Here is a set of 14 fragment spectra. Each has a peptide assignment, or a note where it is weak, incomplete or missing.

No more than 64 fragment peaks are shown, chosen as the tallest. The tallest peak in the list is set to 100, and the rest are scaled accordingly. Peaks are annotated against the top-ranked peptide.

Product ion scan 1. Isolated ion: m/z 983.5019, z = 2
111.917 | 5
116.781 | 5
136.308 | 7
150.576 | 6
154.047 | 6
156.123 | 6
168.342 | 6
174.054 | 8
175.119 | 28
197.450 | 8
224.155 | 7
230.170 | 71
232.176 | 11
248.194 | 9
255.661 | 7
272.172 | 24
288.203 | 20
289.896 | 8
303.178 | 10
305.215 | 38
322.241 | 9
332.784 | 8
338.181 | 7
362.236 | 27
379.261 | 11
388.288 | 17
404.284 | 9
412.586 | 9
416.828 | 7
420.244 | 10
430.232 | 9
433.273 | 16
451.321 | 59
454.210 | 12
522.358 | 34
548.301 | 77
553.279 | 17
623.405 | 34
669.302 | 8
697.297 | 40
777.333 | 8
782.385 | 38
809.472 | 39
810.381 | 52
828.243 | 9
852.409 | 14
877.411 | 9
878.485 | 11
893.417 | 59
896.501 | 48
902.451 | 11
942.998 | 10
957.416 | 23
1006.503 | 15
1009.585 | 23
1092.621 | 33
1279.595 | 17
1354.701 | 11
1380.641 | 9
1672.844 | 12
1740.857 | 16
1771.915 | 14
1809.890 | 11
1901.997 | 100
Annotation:
- 451.32: y_1 +K[+304.2071]
- 522.36: y_2 +A
- 623.41: y_3 +T
- 809.47: y_5 +GE
- 896.50: y_6 +S
- 1009.59: y_7 +L
- 362.24: b_1 +[+304.2071]-G
- 433.27: b_2 +A
- 548.30: b_3 +D
- 697.30: b_4 +C[+45.9877]
- 810.38: b_5 +I
- 957.42: b_6 +M[+15.9949]
- 878.49: y_6-H2O
- 1092.62: y_8-CH4SO
- 1354.70: y_10-CH4SO
- 893.42: b_6-CH4SO
- 1006.50: b_7-CH4SO
- 1279.60: b_10-CH4SO
- 1380.64: b_11-CH4SO
- 669.30: a_4
- 782.39: a_5
- 305.22: tag ion
Proposed sequence: [+304.2071]-GADC[+45.9877]IM[+15.9949]LSGETAK[+304.2071], probability 0.90

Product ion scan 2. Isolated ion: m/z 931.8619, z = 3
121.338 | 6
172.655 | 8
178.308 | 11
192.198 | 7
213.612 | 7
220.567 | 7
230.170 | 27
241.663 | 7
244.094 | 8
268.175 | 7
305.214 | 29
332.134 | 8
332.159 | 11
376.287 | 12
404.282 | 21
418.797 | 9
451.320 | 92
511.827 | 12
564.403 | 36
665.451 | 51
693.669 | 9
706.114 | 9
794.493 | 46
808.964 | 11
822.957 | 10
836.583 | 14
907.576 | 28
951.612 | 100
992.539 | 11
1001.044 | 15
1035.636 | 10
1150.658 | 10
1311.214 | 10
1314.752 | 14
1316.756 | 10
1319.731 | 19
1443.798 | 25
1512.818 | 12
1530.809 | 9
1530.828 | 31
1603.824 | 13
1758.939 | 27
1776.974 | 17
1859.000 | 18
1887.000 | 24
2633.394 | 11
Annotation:
- 451.32: y_1 +K[TMTpro]
- 564.40: y_2 +L
- 665.45: y_3 +T
- 794.49: y_4 +E
- 907.58: y_5 +L
- 1035.64: y_6 +Q
- 1150.66: y_7 +D
- 404.28: b_1 +[TMTpro]-V
- 836.58: b_2 +K[TMTpro]
- 418.80: b_2++
- 951.61: b_3 +N[Deamidated]
- 511.83: b_4++ +A
- 1314.75: b_6 +YE
- 1443.80: b_7 +E
- 1530.83: b_8 +S
- 1758.94: b_10 +LD
- 1887.00: b_11 +Q
- 1512.82: b_8-H2O
- 376.29: a_1
- 1859.00: a_11
- 244.09: int. DQ
- 305.21: tag ion
Proposed sequence: [TMTpro]-VK[TMTpro]N[Deamidated]AYEESLDQLETLK[TMTpro], probability 0.99

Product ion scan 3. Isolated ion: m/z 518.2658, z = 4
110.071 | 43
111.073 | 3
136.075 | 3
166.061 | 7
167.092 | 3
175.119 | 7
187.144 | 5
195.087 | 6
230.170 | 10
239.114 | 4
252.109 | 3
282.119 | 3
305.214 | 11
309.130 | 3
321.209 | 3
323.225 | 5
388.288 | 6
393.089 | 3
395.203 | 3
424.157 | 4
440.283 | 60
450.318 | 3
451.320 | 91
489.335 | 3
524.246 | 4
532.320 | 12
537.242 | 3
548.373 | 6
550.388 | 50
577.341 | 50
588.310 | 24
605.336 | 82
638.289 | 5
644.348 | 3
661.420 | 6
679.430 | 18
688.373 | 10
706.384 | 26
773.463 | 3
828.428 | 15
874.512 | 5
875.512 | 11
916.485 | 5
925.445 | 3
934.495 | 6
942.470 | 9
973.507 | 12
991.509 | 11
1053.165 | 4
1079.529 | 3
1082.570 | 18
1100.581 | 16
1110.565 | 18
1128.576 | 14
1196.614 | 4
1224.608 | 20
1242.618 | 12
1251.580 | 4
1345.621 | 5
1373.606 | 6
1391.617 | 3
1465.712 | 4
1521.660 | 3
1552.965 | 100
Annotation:
- 451.32: y_1 +K[+304.2071]
- 550.39: y_2 +V
- 679.43: y_3 +E
- 828.43: y_4 +C[+45.9877]
- 942.47: y_5 +N
- 1079.53: y_6 +H
- 1251.58: y_8 +N[+0.9840]G
- 1465.71: y_10 +TI
- 605.34: b_2 +[+304.2071]-YH
- 706.38: b_3 +T
- 934.50: b_5 +IN[+0.9840]
- 991.51: b_6 +G
- 1128.58: b_7 +H
- 1242.62: b_8 +N
- 1391.62: b_9 +C[+45.9877]
- 661.42: y_3-H2O
- 925.45: y_5-NH3
- 688.37: b_3-H2O
- 916.49: b_5-H2O
- 973.51: b_6-H2O
- 1110.57: b_7-H2O
- 1224.61: b_8-H2O
- 1373.61: b_9-H2O
- 440.28: a_1
- 577.34: a_2
- 1100.58: a_7
- 167.09: int. GH-CO
- 195.09: int. GH
- 239.11: int. HT
- 252.11: int. HN
- 309.13: int. GHN
- 393.09: int. NC[+45.9877]E
- 424.16: int. N[+0.9840]GHN
- 110.07: immonium H
- 136.08: immonium Y
- 305.21: tag ion
- 111.07: immonium H iso1
Proposed sequence: [+304.2071]-YHTIN[+0.9840]GHNC[+45.9877]EVK[+304.2071], probability 0.90

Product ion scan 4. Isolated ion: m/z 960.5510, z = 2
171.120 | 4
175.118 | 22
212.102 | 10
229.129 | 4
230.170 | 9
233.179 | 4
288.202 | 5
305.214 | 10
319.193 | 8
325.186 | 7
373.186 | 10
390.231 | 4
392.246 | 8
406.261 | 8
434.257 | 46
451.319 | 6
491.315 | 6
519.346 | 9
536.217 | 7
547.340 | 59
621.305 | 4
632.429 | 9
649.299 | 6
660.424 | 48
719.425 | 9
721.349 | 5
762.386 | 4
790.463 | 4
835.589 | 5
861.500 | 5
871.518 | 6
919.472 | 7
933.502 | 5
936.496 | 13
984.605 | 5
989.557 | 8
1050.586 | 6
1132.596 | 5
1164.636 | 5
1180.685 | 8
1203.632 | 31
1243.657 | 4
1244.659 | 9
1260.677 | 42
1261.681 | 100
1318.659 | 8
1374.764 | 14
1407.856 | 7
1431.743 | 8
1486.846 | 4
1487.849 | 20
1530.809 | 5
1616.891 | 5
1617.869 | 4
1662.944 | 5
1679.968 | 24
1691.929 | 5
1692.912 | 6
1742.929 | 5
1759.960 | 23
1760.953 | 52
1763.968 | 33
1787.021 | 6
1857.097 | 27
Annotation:
- 175.12: y_1 +R
- 288.20: y_2 +L
- 936.50: y_7
- 1260.68: y_10 +PNI
- 1486.85: y_12 +LI
- 434.26: b_1 +[TMTpro]-E
- 547.34: b_2 +L
- 660.42: b_3 +I
- 871.52: b_5 +PN
- 984.61: b_6 +I
- 919.47: y_7-NH3
- 1243.66: y_10-NH3
- 406.26: a_1
- 519.35: a_2
- 632.43: a_3
- 325.19: int. IPN
- 373.19: int. PFQ
- 536.22: int. PFQM[Dioxidation]
- 649.30: int. PFQM[Dioxidation]L
- 762.39: int. PFQM[Dioxidation]LL
- 305.21: tag ion
Proposed sequence: [TMTpro]-ELIPNIPFQM[Dioxidation]LLR, probability 0.85

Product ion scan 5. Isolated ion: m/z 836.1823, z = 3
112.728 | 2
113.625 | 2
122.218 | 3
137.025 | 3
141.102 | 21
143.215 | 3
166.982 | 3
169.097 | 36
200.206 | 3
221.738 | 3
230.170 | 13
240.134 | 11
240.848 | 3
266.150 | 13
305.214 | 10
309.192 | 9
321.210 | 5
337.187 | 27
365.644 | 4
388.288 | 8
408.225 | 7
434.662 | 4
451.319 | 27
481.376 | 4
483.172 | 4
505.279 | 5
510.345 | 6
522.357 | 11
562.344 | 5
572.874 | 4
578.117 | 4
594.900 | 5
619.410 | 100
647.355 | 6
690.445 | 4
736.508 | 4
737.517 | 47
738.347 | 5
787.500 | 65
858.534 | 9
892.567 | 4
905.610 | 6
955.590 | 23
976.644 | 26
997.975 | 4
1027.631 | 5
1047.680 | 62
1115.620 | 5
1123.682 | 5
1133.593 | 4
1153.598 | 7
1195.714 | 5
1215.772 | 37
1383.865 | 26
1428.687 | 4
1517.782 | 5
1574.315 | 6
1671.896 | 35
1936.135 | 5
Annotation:
- 451.32: y_1 +K[TMTpro]
- 522.36: y_2 +A
- 619.41: y_3 +P
- 690.45: y_4 +A
- 787.50: y_5 +P
- 858.53: y_6 +A
- 955.59: y_7 +P
- 1123.68: y_9 +PA
- 562.34: y_9++
- 737.52: b_1 +[TMTpro]-K[TMTpro]
- 905.61: b_3 +PA
- 976.64: b_4 +A
- 1047.68: b_5 +A
- 572.87: b_6++ +P
- 1215.77: b_7 +A
- 1383.87: b_9 +PA
- 141.10: int. PA-CO
- 169.10: int. PA
- 240.13: int. PAA
- 266.15: int. PAP
- 337.19: int. APAP
- 408.23: int. PAAAP
- 505.28: int. PAPAPA
- 305.21: tag ion
Proposed sequence: [TMTpro]-K[TMTpro]PAAAPAPAPAPAPAPAK[TMTpro], probability 0.99

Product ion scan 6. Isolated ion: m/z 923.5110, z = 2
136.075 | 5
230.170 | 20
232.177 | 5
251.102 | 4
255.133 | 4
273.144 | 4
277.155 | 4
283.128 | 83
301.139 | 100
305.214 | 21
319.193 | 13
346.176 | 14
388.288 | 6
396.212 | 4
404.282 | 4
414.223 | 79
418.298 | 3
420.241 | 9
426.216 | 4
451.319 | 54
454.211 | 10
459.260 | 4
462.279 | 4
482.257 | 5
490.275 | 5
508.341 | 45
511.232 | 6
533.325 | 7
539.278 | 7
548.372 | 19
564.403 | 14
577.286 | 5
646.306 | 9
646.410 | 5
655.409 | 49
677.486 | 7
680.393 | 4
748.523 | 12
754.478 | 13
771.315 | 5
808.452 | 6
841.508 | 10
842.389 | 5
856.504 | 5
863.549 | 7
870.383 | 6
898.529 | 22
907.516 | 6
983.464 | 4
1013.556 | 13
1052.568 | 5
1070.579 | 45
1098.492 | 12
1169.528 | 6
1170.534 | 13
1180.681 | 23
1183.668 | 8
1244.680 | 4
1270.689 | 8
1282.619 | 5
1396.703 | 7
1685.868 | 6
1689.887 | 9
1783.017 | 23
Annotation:
- 451.32: y_1 +K[+304.2071]
- 564.40: y_2 +I
- 677.49: y_3 +L
- 748.52: y_4 +A
- 863.55: y_5 +D
- 454.21: b_1 +[+304.2071]-C[+45.9877]
- 511.23: b_2 +G
- 771.32: b_4 +P[+15.9949]M[+15.9949]
- 870.38: b_5 +V
- 983.46: b_6 +L
- 1098.49: b_7 +D
- 1169.53: b_8 +A
- 1282.62: b_9 +L
- 426.22: a_1
- 842.39: a_5
- 305.21: tag ion
Proposed sequence: [+304.2071]-C[+45.9877]GP[+15.9949]M[+15.9949]VLDALIK[+304.2071], probability 0.40

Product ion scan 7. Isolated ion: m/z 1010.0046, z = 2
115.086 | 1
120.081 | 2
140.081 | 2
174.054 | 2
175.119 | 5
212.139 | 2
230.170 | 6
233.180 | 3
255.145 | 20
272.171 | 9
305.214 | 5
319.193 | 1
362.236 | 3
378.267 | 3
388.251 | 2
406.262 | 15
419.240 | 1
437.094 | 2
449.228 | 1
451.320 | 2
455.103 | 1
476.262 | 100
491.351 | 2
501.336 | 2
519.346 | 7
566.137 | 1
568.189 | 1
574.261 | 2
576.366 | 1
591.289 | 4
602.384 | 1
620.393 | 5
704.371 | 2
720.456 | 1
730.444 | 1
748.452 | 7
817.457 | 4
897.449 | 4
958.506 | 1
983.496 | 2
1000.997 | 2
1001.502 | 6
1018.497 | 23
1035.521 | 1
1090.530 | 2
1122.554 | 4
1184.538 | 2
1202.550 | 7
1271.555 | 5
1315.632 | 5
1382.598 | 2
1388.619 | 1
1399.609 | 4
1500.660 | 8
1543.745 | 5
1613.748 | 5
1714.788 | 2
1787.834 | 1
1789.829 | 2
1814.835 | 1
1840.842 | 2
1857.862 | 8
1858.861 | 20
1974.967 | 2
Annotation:
- 175.12: y_1 +R
- 272.17: y_2 +P
- 419.24: y_3 +F
- 476.26: y_4 +G
- 591.29: y_5 +D
- 704.37: y_6 +L
- 817.46: y_7 +L
- 1035.52: y_8 +W[+31.9898]
- 1122.55: y_9 +S
- 1271.56: y_10 +C[+45.9877]
- 1399.61: y_11 +Q
- 1500.66: y_12 +T
- 1613.75: y_13 +L
- 406.26: b_1 +[+304.2071]-T
- 519.35: b_2 +L
- 620.39: b_3 +T
- 748.45: b_4 +Q
- 897.45: b_5 +C[+45.9877]
- 1202.55: b_7 +SW[+31.9898]
- 1315.63: b_8 +L
- 1543.75: b_10 +LD
- 255.15: y_2-NH3
- 574.26: y_5-NH3
- 1018.50: y_8-NH3
- 1382.60: y_11-NH3
- 501.34: b_2-H2O
- 602.38: b_3-H2O
- 730.44: b_4-H2O
- 1184.54: b_7-H2O
- 378.27: a_1
- 491.35: a_2
- 720.46: a_4
- 1001.00: p-H2O++
- 437.09: int. C[+45.9877]SW[+31.9898]-H2O
- 455.10: int. C[+45.9877]SW[+31.9898]
- 568.19: int. C[+45.9877]SW[+31.9898]L
- 120.08: immonium F
- 305.21: tag ion
Proposed sequence: [+304.2071]-TLTQC[+45.9877]SW[+31.9898]LLDGFPR, probability 0.40

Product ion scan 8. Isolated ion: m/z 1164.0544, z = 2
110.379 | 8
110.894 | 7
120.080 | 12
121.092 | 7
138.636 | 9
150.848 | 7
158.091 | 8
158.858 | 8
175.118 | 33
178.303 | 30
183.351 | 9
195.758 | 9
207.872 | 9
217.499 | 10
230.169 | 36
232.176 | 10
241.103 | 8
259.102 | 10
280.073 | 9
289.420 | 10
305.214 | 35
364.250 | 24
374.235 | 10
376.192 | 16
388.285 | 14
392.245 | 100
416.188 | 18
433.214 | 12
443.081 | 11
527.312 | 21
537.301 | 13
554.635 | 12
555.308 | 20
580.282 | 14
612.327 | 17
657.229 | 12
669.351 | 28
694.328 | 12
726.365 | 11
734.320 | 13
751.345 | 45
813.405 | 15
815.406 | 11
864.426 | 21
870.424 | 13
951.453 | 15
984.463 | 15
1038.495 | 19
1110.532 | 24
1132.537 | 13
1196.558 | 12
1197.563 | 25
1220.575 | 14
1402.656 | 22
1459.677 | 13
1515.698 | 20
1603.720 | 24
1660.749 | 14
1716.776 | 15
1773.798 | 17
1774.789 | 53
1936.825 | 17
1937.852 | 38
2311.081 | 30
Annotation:
- 175.12: y_1 +R
- 376.19: y_4 +GGS
- 433.21: y_5 +G
- 580.28: y_6 +F
- 694.33: y_8 +GG
- 751.35: y_9 +G
- 864.43: y_10 +L
- 951.45: y_11 +S
- 1038.50: y_12 +S
- 1196.56: y_14 +SA
- 392.25: b_1 +[TMTpro]-S
- 555.31: b_2 +Y
- 612.33: b_3 +G
- 669.35: b_4 +G
- 726.37: b_5 +G
- 813.41: b_6 +S
- 870.42: b_7 +G
- 984.46: b_9 +GG
- 158.09: y_1-NH3
- 416.19: y_5-NH3
- 734.32: y_9-NH3
- 537.30: b_2-H2O
- 364.25: a_1
- 527.31: a_2
- 259.10: int. GGGS
- 120.08: immonium F
- 305.21: tag ion
Proposed sequence: [TMTpro]-SYGGGSGGGFSASSLGGGFGGGSR, probability 0.99

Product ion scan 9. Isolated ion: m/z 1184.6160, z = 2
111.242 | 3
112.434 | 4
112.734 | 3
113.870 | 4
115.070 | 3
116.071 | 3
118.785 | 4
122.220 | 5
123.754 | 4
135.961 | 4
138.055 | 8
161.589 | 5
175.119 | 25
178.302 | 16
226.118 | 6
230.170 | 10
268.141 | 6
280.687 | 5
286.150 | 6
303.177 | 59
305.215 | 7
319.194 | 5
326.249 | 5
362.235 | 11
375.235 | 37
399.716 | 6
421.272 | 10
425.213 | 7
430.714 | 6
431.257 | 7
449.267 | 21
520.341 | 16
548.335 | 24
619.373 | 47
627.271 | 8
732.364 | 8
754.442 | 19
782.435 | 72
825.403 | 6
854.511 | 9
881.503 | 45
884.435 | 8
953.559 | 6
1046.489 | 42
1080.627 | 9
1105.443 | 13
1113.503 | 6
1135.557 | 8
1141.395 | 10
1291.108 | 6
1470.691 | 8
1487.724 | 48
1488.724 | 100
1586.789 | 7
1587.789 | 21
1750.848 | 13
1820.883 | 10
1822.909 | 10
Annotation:
- 175.12: y_1 +R
- 375.24: y_3 +SL
- 732.36: y_6 +QND
- 1487.72: y_12
- 1586.79: y_13 +V
- 1820.88: y_15 +AY
- 362.24: b_1 +[TMTpro]-G
- 449.27: b_2 +S
- 548.34: b_3 +V
- 619.37: b_4 +A
- 782.44: b_5 +Y
- 881.50: b_6 +V
- 1046.49: y_8-NH3
- 1470.69: y_12-NH3
- 431.26: b_2-H2O
- 421.27: a_2
- 520.34: a_3
- 754.44: a_5
- 226.12: int. PQ
- 425.21: int. PQQA
- 305.22: tag ion
Proposed sequence: [TMTpro]-GSVAYVPQQAW[Dioxidation]IQNDSLR, probability 0.85

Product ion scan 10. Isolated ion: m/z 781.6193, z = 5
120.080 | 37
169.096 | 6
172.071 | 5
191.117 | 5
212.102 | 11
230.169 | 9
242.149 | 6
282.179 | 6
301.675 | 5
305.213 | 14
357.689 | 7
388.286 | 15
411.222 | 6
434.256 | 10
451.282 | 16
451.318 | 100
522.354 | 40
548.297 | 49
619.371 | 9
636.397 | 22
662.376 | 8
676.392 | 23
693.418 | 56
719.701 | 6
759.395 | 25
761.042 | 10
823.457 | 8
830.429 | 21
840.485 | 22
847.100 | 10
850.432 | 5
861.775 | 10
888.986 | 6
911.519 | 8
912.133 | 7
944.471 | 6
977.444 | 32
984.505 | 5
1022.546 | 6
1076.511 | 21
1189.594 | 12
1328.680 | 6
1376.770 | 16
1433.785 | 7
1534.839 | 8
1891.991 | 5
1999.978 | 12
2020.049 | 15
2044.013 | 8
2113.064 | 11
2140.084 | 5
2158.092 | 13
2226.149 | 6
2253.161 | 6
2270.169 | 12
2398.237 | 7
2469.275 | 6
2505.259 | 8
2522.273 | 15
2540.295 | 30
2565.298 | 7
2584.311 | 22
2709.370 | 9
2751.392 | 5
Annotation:
- 451.32: y_1 +K[TMTpro]
- 522.35: y_2 +A
- 636.40: y_3 +N
- 693.42: y_4 +G
- 840.49: y_5 +F
- 911.52: y_6 +A
- 434.26: b_1 +[TMTpro]-E
- 548.30: b_2 +N
- 759.40: b_4 +PN
- 830.43: b_5 +A
- 944.47: b_6 +N
- 1376.77: b_7 +K[TMTpro]
- 1433.79: b_8 +G
- 1534.84: b_9 +T
- 888.99: b_11++ +LE
- 2044.01: b_13 +D[Cation:Al]Q
- 2270.17: b_15 +II
- 2398.24: b_16 +Q
- 2469.28: b_17 +A
- 2751.39: b_20 +NPA
- 619.37: y_3-NH3
- 676.39: y_4-NH3
- 823.46: y_5-NH3
- 1022.55: y_7-H2O
- 2253.16: b_15-NH3
- 2565.30: b_18-H2O
- 169.10: int. PA
- 172.07: int. GN
- 212.10: int. NP
- 242.15: int. QI
- 282.18: int. PAL
- 411.22: int. PALE
- 120.08: immonium F
- 305.21: tag ion
Proposed sequence: [TMTpro]-ENPNANK[TMTpro]GTLEDQIIQANPALEAFGNAK[TMTpro] with an aluminium ion in place of three protons (+23.958 Da) (unlocalised), probability 0.90

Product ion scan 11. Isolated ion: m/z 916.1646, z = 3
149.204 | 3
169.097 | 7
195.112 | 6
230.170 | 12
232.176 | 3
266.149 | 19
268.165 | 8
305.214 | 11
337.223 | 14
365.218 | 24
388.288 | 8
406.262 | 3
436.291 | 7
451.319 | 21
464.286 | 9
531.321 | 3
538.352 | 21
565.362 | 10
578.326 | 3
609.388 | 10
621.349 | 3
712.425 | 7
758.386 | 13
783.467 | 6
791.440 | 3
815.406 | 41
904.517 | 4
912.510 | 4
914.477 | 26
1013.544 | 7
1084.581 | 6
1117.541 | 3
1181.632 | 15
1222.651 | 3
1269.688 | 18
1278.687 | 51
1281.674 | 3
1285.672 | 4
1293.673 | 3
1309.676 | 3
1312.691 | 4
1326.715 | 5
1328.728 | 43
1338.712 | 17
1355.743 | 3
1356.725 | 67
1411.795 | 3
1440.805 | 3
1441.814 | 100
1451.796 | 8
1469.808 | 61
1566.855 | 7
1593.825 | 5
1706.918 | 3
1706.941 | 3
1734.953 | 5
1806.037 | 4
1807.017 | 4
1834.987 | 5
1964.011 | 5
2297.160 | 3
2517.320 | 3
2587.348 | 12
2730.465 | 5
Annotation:
- 451.32: y_1 +K[TMTpro]
- 565.36: y_2 +N
- 712.43: y_3 +F
- 783.47: y_4 +A
- 912.51: y_5 +E
- 406.26: b_1 +[TMTpro]-T
- 1222.65: b_8
- 1593.83: b_11 +LEE
- 1706.92: b_12 +L
- 1964.01: b_14 +QE
- 305.21: tag ion
Proposed sequence: [TMTpro]-TTTISREELEELQEAFNK[TMTpro], probability 0.90

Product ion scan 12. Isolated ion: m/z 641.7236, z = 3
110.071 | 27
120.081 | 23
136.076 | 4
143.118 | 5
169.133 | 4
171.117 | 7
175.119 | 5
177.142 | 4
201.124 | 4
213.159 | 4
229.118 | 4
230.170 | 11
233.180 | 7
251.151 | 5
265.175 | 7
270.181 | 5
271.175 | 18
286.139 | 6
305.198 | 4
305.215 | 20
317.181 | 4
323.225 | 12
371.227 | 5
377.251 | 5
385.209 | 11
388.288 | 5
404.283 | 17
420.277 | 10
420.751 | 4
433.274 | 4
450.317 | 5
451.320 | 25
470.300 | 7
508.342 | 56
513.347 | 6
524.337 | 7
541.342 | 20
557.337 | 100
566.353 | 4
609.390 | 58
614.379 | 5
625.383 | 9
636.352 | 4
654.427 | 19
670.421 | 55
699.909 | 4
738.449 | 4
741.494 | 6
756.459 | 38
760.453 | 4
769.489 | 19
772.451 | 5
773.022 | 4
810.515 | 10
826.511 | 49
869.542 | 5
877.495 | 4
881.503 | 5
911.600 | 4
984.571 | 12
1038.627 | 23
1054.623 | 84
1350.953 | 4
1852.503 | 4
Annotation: no ion series assigned
Proposed sequence: no peptide assigned

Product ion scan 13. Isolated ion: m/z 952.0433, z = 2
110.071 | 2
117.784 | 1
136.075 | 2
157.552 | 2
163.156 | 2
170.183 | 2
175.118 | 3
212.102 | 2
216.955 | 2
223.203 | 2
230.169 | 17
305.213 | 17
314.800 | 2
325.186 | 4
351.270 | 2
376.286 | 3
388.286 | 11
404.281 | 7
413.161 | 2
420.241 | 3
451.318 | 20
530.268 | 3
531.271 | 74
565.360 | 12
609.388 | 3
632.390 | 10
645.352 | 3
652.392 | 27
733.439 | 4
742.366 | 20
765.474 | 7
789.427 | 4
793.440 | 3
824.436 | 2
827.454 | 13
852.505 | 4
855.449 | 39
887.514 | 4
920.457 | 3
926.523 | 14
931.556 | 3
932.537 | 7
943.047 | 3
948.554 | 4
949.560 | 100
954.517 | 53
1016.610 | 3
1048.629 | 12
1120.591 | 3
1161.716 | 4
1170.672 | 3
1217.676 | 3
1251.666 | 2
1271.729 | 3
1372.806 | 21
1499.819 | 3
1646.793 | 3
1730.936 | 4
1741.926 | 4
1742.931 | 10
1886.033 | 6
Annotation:
- 451.32: y_1 +K[TMTpro]
- 565.36: y_2 +N
- 652.39: y_3 +S
- 765.47: y_4 +I
- 852.51: y_5 +S
- 949.56: y_6 +P
- 1048.63: y_7 +V
- 1161.72: y_8 +L
- 1372.81: y_10 +PN
- 531.27: b_2 +[TMTpro]-ED[Dehydrated]
- 742.37: b_4 +PN
- 855.45: b_5 +L
- 954.52: b_6 +V
- 931.56: y_6-H2O
- 932.54: y_6-NH3
- 1120.59: b_8-H2O
- 827.45: a_5
- 926.52: a_6
- 212.10: int. PN
- 325.19: int. PNL
- 305.21: tag ion
Proposed sequence: [TMTpro]-ED[Dehydrated]PNLVPSISNK[TMTpro], probability 0.45 / [TMTpro]-E[Dehydrated]DPNLVPSISNK[TMTpro], probability 0.45
The peaks do not settle the modification site.

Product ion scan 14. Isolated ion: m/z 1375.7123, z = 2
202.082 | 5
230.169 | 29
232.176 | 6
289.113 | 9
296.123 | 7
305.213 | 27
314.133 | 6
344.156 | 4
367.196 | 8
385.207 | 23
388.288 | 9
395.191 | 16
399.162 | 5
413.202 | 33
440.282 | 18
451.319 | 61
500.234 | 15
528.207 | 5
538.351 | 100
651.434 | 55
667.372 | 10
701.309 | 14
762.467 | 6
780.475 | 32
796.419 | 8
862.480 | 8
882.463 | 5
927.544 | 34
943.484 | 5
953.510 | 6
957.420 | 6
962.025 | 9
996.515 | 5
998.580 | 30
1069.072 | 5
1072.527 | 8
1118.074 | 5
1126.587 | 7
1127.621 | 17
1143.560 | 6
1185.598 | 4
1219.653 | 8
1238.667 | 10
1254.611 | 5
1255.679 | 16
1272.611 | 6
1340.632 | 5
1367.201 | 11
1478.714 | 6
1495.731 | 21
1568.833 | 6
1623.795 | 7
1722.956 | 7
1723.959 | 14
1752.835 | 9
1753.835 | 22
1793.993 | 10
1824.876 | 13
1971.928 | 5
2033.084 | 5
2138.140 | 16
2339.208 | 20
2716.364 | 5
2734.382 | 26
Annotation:
- 451.32: y_1 +K[TMTpro]
- 538.35: y_2 +S
- 651.43: y_3 +I
- 780.48: y_4 +E
- 927.54: y_5 +F
- 998.58: y_6 +A
- 1127.62: y_7 +E
- 1255.68: y_8 +Q
- 1495.73: b_11
- 1623.80: b_12 +Q
- 1752.84: b_13 +E
- 762.47: y_4-H2O
- 1478.71: b_11-NH3
- 1367.20: p-NH3++
- 344.16: int. SQQ
- 305.21: tag ion
Proposed sequence: [TMTpro]-QTTVSN[Ammonia-loss]SQQAYQEAFEISK[TMTpro], probability 0.15 / [TMTpro]-Q[Ammonia-loss]TTVSNSQQAYQEAFEISK[TMTpro], probability 0.10 / [TMTpro]-QTTVSNSQ[Ammonia-loss]QAYQEAFEISK[TMTpro], probability 0.05 / [TMTpro]-QTTVSNSQQ[Ammonia-loss]AYQEAFEISK[TMTpro], probability 0.05
The peaks do not settle the modification site.

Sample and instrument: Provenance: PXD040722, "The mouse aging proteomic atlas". The sample analysed here came from Mus musculus. The protease used was trypsin. The peptides were measured on Orbitrap Fusion Lumos.